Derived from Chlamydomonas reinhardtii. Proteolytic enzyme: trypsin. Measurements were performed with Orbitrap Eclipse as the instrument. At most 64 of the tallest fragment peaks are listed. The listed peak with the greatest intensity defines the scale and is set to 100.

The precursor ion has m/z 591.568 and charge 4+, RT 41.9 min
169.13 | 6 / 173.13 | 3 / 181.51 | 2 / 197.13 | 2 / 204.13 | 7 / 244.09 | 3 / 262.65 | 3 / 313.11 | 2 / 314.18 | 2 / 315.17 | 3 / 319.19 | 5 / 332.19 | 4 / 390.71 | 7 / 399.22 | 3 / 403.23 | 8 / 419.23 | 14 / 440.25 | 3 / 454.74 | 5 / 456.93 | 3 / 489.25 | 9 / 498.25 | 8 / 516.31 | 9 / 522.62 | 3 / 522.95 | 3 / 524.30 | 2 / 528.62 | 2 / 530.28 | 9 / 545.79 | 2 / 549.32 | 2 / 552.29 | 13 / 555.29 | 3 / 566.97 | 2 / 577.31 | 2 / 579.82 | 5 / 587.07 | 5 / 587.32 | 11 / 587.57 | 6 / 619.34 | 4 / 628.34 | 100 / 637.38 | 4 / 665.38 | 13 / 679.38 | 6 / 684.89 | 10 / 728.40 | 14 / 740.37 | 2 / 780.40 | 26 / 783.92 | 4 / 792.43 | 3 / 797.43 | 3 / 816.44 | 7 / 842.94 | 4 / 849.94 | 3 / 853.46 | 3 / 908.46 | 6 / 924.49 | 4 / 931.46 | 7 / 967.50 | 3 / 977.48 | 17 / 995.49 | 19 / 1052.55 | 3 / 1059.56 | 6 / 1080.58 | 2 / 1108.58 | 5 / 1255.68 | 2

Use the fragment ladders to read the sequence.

For the precursor at m/z 591.568 in charge state 4+, the neutral mass is 2362.243 Da.

y ladder (C-terminus first), start = water + proton (19.018):
y2 204.13: +185.11 = possibly G + K (order not shown)
y3 332.19: +128.06 = Q
y4 403.23: +71.04 = A
y5 516.31: +113.08 = L/I
y6 679.38: +163.07 = Y
y7 816.44: +137.06 = H
y8 931.46: +115.02 = D
y9 1059.56: +128.10 = K
y11 1255.68: +196.12 = possibly P + V (order not shown)
MH+ - last y ion: 1107.57 = a gap of unknown composition

In the b series, reading runs from the N-terminus and begins at a proton (1.007):
b? 552.29: +551.28 = a gap of unknown composition
b? 665.38: +113.09 = L/I
b? 780.40: +115.02 = D
b? 908.46: +128.06 = Q
b? 995.49: +87.03 = S
b? 1108.58: +113.09 = L/I

Reading, N- to C-terminus: (551.28 Da)LDQSL(196.12 Da)KDHYLAQ(185.11 Da) (unresolved stretches are given as masses). Mass does not tell L from I, so L stands for either.

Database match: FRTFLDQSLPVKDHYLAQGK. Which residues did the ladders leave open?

551.28 Da is FRTF, whose residues add up to 551.286.
196.12 Da is PV, whose residues add up to 196.121.
185.11 Da is GK, whose residues add up to 185.116.
Calculated mass 2362.243 Da; observed 2362.243 Da.

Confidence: 99%
Labelled peaks:
y11(2+)	628.34
b6	780.40
b8	995.49
b8-H2O	977.48
y13(2+)	728.40
y11(3+)	419.23
b5	665.38
b4	552.29
precursor-NH3(4+)	587.32
y12(2+)	684.89
y5	516.31
y9(2+)	530.28
b8-H2O(2+)	489.25
y4	403.23
b8(2+)	498.25
b6(2+)	390.71
y2	204.13
y7	816.44
y8	931.46
precursor-NH3(4+) iso1	587.57
y9	1059.56
int(PV-CO)	169.13
y6	679.38
b7	908.46
b7(2+)	454.74
precursor-H2O(4+)	587.07
b9	1108.58
y10(2+)	579.82
y11-H2O(2+)	619.34
a5	637.38
y14-NH3(2+)	783.92
y3	332.19
b14(2+)	842.94
y15(2+)	849.94
a8	967.50
int(PVKD)	440.25
int(DQ)	244.09
y12(3+)	456.93
y3-NH3	315.17
y14(2+)	792.43
y15(3+)	566.97
int(PV)	197.13
a9	1080.58
int(PVKDHY)	740.37
y14(3+)	528.62
y11	1255.68
b9-H2O(2+)	545.79
a4	524.30
y3-H2O	314.18
int(PVKDH)	577.31